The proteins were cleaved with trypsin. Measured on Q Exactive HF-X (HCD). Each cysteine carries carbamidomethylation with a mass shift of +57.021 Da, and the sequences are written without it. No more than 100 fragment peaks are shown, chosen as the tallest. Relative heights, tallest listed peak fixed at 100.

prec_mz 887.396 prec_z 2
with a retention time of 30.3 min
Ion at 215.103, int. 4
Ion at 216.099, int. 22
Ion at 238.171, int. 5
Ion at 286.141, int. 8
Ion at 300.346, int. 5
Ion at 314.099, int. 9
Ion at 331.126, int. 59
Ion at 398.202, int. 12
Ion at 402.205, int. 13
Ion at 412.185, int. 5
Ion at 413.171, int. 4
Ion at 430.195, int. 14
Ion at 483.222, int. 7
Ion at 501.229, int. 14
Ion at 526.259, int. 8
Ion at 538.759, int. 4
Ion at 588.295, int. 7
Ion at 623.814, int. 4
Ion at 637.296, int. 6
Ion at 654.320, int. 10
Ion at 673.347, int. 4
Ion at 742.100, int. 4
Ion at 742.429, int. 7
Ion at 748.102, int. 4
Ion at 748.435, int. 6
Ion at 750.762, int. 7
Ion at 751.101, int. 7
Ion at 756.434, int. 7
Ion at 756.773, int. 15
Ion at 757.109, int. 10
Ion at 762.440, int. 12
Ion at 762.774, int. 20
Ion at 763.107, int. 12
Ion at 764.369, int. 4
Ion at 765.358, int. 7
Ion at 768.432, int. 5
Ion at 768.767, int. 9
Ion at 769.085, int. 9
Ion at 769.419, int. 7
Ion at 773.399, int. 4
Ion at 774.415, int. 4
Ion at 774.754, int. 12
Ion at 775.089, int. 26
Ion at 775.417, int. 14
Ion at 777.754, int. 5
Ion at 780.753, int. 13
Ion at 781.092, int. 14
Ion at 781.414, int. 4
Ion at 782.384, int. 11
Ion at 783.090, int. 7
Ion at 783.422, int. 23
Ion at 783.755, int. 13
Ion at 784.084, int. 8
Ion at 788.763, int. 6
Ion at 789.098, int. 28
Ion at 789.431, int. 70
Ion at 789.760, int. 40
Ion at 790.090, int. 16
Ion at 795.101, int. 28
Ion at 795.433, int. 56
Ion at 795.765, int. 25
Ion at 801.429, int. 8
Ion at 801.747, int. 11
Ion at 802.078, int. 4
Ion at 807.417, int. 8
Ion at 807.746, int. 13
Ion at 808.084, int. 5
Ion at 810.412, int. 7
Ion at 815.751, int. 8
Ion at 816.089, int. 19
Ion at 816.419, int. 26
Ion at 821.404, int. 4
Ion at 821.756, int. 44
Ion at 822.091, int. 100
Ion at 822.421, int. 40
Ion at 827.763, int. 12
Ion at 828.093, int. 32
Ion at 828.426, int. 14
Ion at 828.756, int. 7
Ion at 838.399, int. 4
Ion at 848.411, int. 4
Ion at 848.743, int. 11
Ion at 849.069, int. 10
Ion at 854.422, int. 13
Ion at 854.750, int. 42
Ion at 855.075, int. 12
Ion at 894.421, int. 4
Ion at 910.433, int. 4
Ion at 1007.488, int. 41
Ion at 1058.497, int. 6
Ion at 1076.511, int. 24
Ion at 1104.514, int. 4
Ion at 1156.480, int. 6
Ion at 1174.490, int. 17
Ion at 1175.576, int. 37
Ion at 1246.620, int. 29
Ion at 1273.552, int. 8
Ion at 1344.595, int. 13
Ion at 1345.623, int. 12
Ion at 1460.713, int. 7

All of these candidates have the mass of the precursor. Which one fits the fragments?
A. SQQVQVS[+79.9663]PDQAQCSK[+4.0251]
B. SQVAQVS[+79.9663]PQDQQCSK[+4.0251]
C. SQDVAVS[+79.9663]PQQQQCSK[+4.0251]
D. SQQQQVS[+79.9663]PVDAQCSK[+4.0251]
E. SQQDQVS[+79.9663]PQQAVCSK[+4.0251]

SQDVAVS[+79.9663]PQQQQCSK[+4.0251], choice C.

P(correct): 99%
Peak labels: 216.099 [b(2)], 238.171 [y(2)], 286.141 [int(DVA)], 314.099 [b(3)-NH3], 331.126 [b(3)], 398.202 [y(3)], 412.185 [b(4)-H2O], 413.171 [b(4)-NH3], 430.195 [b(4)], 483.222 [b(5)-H2O], 501.229 [b(5)], 526.259 [y(4)], 538.759 [y(9)-H3PO4++], 588.295 [y(10)-H3PO4++], 623.814 [y(11)-H3PO4++], 637.296 [y(5)-NH3], 654.320 [y(5)], 673.347 [y(12)-H3PO4++], 764.369 [y(6)-H2O], 765.358 [y(6)-NH3], 782.384 [y(6)], 838.399 [precursor-H3PO4++], 910.433 [y(7)], 1007.488 [y(8)], 1076.511 [y(9)-H3PO4], 1156.480 [y(9)-H2O], 1174.490 [y(9)], 1175.576 [y(10)-H3PO4], 1246.620 [y(11)-H3PO4], 1273.552 [y(10)], 1344.595 [y(11)], 1460.713 [y(13)-H3PO4]